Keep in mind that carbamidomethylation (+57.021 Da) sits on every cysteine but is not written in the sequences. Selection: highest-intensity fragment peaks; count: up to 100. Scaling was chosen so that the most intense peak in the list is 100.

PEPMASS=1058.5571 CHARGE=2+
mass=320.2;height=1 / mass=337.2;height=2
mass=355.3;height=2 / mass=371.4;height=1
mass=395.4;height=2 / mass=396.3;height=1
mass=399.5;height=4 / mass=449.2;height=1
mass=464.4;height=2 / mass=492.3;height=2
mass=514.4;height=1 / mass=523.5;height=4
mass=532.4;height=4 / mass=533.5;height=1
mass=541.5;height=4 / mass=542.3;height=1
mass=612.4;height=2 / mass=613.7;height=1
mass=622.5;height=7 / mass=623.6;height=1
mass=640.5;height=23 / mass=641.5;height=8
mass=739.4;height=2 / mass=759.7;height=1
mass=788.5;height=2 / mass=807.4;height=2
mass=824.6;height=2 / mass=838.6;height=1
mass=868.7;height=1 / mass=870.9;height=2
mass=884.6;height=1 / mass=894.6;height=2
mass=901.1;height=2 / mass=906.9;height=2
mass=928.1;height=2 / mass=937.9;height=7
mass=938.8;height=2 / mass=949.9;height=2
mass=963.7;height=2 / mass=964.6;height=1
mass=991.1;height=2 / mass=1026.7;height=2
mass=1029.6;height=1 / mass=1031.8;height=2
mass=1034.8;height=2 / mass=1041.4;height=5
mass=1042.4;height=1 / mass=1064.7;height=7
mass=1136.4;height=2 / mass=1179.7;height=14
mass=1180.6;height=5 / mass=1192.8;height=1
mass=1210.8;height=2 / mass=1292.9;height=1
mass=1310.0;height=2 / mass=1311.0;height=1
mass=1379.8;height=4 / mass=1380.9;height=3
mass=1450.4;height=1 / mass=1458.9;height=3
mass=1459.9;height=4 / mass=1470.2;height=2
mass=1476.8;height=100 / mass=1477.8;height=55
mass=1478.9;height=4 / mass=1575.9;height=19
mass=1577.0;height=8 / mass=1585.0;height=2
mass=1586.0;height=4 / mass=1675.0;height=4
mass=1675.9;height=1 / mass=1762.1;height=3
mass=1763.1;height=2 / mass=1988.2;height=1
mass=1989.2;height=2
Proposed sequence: KLISVVPSIDTGVCDQQTR
Match confidence: near certain, 99%
Modifications: only the fixed ones
Elemental formula: C89H154N26O31S
Monoisotopic mass: 2115.0994 Da
Mass error: +0.1 ppm
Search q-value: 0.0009
Measured neutral mass: 2115.100 Da
Residues the ladder does not order: K1-I3, S8-I9, C14-D15, Q16-R19
Assigned peaks: 523.5 = b5-H2O+, 532.4 = y4+, 533.5 = y4+ M+1, 541.5 = b5+, 622.5 = b6-H2O+, 640.5 = b6+, 641.5 = b6+ M+1, 807.4 = y6+, 937.9 = b9+, 938.8 = b9+ M+1, 963.7 = y8+, 964.6 = y8+ M+1, 1034.8 = b10-H2O+, 1064.7 = y9+, 1179.7 = y10+, 1180.6 = y10+ M+1, 1210.8 = b12+, 1379.8 = y12+, 1380.9 = y12+ M+1, 1458.9 = y13-H2O+, 1459.9 = y13-NH3+, 1476.8 = y13+, 1477.8 = y13+ M+1, 1575.9 = y14+, 1577.0 = y14+ M+1, 1585.0 = b15+, 1675.0 = y15+, 1675.9 = y15+ M+1, 1762.1 = y16+, 1763.1 = y16+ M+1

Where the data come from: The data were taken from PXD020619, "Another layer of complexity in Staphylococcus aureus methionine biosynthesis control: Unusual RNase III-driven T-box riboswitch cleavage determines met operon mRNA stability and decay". The biological source of the sample is Staphylococcus aureus subsp. aureus str. Newman. Sample conditions: strain: Newman; material: cells; medium: chemically defined medium without methionine; treatment: methionine addition after methionine deprivation; dose: 10 mM methionine. The proteins had been digested by trypsin. Low-resolution MS/MS; allow 0.5 m/z on fragment masses.